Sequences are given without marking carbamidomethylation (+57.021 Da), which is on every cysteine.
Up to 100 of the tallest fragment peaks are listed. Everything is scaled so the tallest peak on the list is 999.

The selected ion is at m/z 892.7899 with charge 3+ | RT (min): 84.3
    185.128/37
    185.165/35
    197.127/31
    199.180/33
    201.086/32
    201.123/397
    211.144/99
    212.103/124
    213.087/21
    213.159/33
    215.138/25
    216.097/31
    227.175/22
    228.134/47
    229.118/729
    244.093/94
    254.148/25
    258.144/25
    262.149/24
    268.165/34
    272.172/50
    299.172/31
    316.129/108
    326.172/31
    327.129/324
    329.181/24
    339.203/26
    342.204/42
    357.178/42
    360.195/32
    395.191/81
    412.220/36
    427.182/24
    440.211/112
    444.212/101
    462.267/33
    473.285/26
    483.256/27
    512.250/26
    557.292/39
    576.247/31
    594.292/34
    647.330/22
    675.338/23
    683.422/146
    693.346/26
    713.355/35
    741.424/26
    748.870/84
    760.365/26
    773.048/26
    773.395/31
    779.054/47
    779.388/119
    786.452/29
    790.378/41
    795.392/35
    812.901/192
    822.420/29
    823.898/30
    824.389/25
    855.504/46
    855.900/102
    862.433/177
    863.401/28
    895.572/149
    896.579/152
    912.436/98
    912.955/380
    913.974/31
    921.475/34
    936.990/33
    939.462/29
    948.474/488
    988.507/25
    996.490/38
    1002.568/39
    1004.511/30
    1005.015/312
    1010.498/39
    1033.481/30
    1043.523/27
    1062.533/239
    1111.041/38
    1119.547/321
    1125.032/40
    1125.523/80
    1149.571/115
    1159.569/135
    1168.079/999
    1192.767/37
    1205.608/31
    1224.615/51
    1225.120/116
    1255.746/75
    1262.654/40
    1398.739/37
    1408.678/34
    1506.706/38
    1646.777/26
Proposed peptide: VELPNDLATVQAFVEECVFSRPR
Confidence: very strong
Modifications: only the fixed ones | Chemical formula: C118H186N32O37S | Monoisotopic mass: 2675.3377 Da | Explained intensity: 65% | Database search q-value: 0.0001
Peak identities: 1168.08: y20(2+) | 229.12: b2 | 948.47: y16(2+) | 201.12: a2 | 912.96: y15(2+) | 327.13: int. PND | 1119.55: y19(2+) | 1005.02: y17(2+) | 1062.53: y18(2+) | 812.90: y13(2+) | 862.43: y14(2+) | 1159.57: y20-NH3(2+) | 212.10: int. PN | 779.39: y20(3+) M+1 | 1225.12: y21(2+) M+1 | 211.14: int. LP | 748.87: y12(2+) | 1224.62: y21(2+) | 272.17: y2 | 228.13: int. VQ | 779.05: y20(3+) | 342.20: b3 | 1111.04: y19-NH3(2+) | 996.49: y17-NH3(2+) | 1398.74: b13 | 185.13: int. LA | 713.36: y11(2+) | 1408.68: y11-NH3 | 921.48: y7 | 299.17: int. VQA | 1033.48: y8-NH3 | 939.46: y16-H2O(2+)
Probably co-isolated: SLQDIIAILGM(ox)DELSEDDKLTVSR [z=3] - 262.15: y2 | 329.18: b3 | 444.21: b4 | 462.27: y4 | 557.29: b5 | 1149.57: y10 | 1262.65: y11

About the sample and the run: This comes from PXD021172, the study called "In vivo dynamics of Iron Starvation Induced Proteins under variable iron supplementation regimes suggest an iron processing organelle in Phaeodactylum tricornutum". Organism: Phaeodactylum tricornutum. Sample conditions: material: cells. Enzymatic digestion was performed using trypsin. The mass spectrometer used for acquisition was Q Exactive Plus.